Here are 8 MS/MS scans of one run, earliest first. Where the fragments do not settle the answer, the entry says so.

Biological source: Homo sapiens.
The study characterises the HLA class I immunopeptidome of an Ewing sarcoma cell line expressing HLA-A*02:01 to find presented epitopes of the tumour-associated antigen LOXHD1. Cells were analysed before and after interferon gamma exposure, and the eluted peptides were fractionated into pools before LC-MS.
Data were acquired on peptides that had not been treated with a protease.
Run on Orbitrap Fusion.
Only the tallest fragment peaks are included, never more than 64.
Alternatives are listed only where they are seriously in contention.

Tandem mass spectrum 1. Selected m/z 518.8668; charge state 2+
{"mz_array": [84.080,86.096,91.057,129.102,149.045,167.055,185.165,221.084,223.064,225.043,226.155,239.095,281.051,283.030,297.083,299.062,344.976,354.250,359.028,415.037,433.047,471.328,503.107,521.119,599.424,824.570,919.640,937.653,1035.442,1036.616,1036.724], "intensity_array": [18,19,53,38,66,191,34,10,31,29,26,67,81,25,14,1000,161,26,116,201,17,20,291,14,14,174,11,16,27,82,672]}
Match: VLPKKPKKV
Reliability: fairly high
Assignments: 471.328 [y_4], 599.424 [y_5], 824.570 [y_7], 937.653 [y_8], 919.640 [b_8], 185.165 [a_2], 1036.724 [precursor], 84.080 [Imm-K-NH3], 86.096 [Imm-L/I]

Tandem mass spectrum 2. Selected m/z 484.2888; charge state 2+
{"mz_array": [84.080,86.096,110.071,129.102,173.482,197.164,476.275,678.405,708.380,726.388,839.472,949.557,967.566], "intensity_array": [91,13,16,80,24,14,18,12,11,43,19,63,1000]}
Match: KIKNGHTGL
Reliability: fairly high
Assignments: 726.388 [y_7], 839.472 [y_8], 678.405 [b_6], 708.380 [y_7-H2O], 967.566 [precursor], 84.080 [Imm-K-NH3], 86.096 [Imm-L/I], 110.071 [Imm-H]

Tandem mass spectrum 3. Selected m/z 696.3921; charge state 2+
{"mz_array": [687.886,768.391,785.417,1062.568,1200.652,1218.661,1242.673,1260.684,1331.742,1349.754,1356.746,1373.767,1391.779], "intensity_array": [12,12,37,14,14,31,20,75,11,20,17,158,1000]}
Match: RLAELSDYRRL
Reliability: low
Assignments: 785.417 [b_7], 1260.684 [b_10], 1218.661 [y_10-NH3], 768.391 [b_7-NH3], 1242.673 [b_10-H2O], 687.886 [precursor-NH3++], 1391.779 [precursor]

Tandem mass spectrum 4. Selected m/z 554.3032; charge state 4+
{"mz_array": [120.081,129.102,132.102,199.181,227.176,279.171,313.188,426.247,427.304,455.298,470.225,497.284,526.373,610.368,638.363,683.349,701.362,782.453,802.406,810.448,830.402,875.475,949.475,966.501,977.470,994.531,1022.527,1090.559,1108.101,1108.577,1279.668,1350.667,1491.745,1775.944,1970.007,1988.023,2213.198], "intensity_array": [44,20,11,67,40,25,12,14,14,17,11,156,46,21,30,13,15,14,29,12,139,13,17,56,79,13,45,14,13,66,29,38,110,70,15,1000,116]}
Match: LLPDIRGVPGTEPEKDPGPRA
Reliability: fairly high
Assignments: 497.284 [y_5], 966.501 [y_9], 1350.667 [y_13], 1775.944 [y_17], 1988.023 [y_19], 227.176 [b_2], 949.475 [y_9-NH3], 1970.007 [y_19-H2O], 199.181 [a_2], 470.225 [PEKD internal], 638.363 [PDIRGV internal]

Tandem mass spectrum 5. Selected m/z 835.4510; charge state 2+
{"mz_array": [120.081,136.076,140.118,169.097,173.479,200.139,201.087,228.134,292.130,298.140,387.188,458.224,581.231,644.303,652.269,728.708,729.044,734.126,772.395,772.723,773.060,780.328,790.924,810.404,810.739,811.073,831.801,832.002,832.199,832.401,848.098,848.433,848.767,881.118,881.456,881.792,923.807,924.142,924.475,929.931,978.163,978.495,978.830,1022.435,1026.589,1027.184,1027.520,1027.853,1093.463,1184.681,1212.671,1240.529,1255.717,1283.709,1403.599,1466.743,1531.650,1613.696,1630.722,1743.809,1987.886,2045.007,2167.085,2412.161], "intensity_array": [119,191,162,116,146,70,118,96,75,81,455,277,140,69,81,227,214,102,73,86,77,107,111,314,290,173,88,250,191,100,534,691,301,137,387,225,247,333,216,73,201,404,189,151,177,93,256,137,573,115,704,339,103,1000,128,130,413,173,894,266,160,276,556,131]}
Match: ALALSDSRVLWAPAEA
Reliability: fairly high
Assignments: 387.188 [y_4], 458.224 [y_5], 644.303 [y_6], 1026.589 [b_10], 1212.671 [b_11], 1283.709 [b_12], 790.924 [b_15++], 201.087 [y_2-H2O], 1184.681 [a_11], 1255.717 [a_12]

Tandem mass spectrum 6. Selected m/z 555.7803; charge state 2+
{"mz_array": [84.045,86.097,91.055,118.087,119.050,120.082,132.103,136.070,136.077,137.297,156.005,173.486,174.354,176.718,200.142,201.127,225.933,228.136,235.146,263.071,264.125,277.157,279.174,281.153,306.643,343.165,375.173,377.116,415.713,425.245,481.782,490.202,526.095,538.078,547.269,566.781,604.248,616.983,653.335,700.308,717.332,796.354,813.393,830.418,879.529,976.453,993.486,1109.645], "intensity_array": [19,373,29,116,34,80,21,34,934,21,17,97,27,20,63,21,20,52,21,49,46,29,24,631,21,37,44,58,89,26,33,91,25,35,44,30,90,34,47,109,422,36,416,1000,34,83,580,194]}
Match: NIM(+15.99)DNLLYV
Reliability: high
Assignments: 118.087 [y_1], 281.153 [y_2], 228.136 [b_2], 375.173 [b_3], 490.202 [b_4], 604.248 [b_5], 717.332 [b_6], 830.418 [b_7], 993.486 [b_8], 653.335 [b_6-CH4SO], 700.308 [b_6-NH3], 813.393 [b_7-NH3], 976.453 [b_8-NH3], 200.142 [a_2], 547.269 [precursor-NH3++], 263.071 [M(+15.99)D internal], 277.157 [LY internal], 343.165 [DNL internal], 377.116 [M(+15.99)DN internal], 86.097 [Imm-L/I], 136.077 [Imm-Y]

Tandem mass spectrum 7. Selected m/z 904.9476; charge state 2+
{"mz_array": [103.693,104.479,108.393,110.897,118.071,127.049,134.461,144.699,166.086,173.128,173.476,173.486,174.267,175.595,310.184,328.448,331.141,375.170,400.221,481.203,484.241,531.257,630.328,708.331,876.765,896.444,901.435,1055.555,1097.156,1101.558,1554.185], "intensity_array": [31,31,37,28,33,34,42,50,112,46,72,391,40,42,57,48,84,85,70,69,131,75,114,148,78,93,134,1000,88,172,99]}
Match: VM(+15.99)QVADLQSINISGNGF
Reliability: fairly high
Assignments: 166.086 [y_1], 481.203 [y_5], 708.331 [y_7], 375.170 [b_3], 901.435 [b_8], 1101.558 [b_10]

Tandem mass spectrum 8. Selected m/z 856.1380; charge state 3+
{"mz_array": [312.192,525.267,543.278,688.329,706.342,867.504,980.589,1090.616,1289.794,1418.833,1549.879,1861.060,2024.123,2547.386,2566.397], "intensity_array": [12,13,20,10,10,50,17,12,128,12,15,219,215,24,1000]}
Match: GTLDGVYPTLMEPVLLPKEAPRVA
Reliability: fairly high
Assignments: 867.504 [y_8], 980.589 [y_9], 1289.794 [y_12], 1418.833 [y_13], 1549.879 [y_14], 1861.060 [y_17], 2024.123 [y_18], 1090.616 [y_20++], 543.278 [b_6], 706.342 [b_7], 525.267 [b_6-H2O], 688.329 [b_7-H2O], 2566.397 [precursor], 312.192 [PTL internal]